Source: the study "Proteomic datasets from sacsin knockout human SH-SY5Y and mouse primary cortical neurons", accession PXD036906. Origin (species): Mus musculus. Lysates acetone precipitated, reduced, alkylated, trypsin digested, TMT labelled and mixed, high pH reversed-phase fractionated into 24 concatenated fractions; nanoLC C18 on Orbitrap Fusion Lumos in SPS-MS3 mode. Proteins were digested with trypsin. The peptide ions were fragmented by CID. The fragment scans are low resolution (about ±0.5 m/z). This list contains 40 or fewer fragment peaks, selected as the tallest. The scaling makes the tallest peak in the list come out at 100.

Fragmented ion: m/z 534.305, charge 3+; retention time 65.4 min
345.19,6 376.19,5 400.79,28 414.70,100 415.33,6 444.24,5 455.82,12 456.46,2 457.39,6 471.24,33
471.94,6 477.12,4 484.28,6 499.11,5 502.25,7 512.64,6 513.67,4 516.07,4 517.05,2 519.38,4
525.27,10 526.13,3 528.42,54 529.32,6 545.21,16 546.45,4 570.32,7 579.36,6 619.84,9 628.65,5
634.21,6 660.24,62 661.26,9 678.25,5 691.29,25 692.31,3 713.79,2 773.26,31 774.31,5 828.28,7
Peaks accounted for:
| m/z | ion |
|---|---|
| 345.19 | y3 |
| 414.70 | b6++ |
| 444.24 | y4 |
| 455.82 | y8++ |
| 471.24 | b3 or b7++ |
| 484.28 | y9++ |
| 528.42 | prec-H2O+++ |
| 545.21 | y5 |
| 579.36 | b9++ |
| 619.84 | b10-H2O++ |
| 634.21 | b4 |
| 660.24 | y6 |
| 661.26 | y6 M+1 |
| 678.25 | b11++ |
| 691.29 | b5 |
| 692.31 | b5 M+1 |
| 713.79 | b12++ |
| 773.26 | y7 |
| 774.31 | y7 M+1 |
| 828.28 | b6 |
Possible sequences: {"[TMT6plex]-GLAYGHIDTVVAR": 0.99}
Modified residues: a TMT 6/10/11-plex tag on the N-terminus; Formula: C69[13C]4H118N19[15N]O20; Calculated mass: 1599.8936 Da; Intensity explained: 76%; Backbone bonds with an ion: 9 of 12; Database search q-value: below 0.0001; Protein's organism: Mus musculus; Observed mass: 1599.893 Da